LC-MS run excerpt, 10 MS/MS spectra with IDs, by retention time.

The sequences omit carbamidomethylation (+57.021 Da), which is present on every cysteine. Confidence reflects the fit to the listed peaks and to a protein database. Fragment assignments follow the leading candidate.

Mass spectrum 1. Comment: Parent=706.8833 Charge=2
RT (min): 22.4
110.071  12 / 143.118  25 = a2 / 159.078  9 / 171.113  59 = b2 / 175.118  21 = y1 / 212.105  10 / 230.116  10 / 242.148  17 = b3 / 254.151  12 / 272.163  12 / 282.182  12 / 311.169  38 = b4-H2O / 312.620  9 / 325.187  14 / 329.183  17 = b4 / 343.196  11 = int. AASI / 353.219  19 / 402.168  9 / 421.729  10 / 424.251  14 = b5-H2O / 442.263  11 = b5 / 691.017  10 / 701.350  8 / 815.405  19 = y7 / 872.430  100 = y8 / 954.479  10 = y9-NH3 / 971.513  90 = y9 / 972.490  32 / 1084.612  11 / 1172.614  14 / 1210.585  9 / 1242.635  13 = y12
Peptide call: VAASIVGNNQNAVR
Certainty: confident, 99%
Modified residues: none

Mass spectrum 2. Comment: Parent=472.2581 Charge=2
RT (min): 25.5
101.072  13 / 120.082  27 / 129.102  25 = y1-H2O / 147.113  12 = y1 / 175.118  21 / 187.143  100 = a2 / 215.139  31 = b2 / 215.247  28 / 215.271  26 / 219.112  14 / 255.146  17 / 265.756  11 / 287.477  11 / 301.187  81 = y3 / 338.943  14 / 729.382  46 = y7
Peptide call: TLAELDPGK
Certainty: probable, 90%
Modified residues: none

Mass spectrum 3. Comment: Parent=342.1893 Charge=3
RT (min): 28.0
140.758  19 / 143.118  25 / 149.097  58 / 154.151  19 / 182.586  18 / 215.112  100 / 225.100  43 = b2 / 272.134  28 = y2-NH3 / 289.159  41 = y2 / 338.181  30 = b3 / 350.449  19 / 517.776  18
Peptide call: HSLIDGINR
Certainty: probable, 90%
Modified residues: none

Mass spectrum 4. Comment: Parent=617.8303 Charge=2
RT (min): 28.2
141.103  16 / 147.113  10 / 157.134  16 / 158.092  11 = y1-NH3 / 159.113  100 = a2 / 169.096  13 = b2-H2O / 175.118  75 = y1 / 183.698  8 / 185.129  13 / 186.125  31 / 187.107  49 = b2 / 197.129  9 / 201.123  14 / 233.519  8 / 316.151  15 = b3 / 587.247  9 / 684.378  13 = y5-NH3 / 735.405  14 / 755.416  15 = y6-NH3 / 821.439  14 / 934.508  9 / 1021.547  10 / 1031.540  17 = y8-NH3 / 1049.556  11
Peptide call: SVEFAEQIRR
Certainty: probable, 90%
Modified residues: none

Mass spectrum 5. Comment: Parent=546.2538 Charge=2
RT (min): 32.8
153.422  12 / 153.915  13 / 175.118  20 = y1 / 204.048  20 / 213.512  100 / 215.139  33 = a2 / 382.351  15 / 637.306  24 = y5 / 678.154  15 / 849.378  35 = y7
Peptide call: EIPDGEFER
Certainty: probable, 90%
Modified residues: none

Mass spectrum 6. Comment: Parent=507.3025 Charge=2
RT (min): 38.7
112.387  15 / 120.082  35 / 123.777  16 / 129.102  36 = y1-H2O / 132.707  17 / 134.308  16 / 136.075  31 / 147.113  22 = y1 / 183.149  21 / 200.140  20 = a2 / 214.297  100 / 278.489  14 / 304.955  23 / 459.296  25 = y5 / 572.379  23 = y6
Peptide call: QVDVLGLAAK
Certainty: probable, 90%
Modified residues: none

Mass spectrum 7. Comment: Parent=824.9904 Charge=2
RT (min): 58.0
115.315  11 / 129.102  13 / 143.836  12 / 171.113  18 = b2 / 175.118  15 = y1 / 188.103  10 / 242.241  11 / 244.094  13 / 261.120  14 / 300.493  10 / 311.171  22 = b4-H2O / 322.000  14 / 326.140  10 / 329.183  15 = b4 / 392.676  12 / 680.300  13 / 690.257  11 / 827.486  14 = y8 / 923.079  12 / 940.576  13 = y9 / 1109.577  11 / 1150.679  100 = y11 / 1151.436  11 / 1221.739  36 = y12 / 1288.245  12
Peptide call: LGSAVAPLLQVGGTPLR
Certainty: probable, 90%
Modified residues: none

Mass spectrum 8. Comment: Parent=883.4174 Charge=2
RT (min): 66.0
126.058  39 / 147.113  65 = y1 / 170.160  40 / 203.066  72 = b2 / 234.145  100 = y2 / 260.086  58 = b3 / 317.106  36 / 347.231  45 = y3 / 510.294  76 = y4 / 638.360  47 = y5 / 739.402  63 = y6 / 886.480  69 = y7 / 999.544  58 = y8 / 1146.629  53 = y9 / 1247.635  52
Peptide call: SDGSGDTFLFTQYLSK
Certainty: confident, 99%
Modified residues: none

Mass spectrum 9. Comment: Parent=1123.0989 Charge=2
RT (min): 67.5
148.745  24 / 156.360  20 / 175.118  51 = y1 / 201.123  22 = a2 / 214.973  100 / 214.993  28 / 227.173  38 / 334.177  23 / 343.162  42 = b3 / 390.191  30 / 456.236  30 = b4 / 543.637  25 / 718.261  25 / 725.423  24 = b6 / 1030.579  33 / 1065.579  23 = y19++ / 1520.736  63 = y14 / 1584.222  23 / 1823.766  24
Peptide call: DLNLLRPIYAPTAAYGHFGR
Certainty: probable, 90%
Modified residues: none

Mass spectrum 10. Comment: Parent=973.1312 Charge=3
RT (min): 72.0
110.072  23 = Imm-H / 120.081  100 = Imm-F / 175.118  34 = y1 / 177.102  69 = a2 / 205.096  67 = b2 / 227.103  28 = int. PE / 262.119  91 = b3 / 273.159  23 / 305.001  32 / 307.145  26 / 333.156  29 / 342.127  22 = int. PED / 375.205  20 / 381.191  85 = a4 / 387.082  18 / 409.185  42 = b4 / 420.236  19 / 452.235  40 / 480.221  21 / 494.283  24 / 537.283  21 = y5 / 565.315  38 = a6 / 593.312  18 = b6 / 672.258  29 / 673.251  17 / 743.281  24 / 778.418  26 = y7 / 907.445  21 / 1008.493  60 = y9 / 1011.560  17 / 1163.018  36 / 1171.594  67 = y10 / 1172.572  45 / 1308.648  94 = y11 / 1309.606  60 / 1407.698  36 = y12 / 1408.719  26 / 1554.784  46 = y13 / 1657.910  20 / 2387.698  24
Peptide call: GFGFIAPEDGSADVFVHYTEIQGTGFR
Certainty: probable, 90%
Modified residues: none

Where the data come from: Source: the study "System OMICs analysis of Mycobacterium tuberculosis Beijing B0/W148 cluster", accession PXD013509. The sample comes from Mycobacterium tuberculosis. Sample details: material: cells; medium: Middlebrook 7H9 with OADC; extract: whole-cell lysate, in-gel trypsin digest. Digestion was done with trypsin. Run on Q Exactive.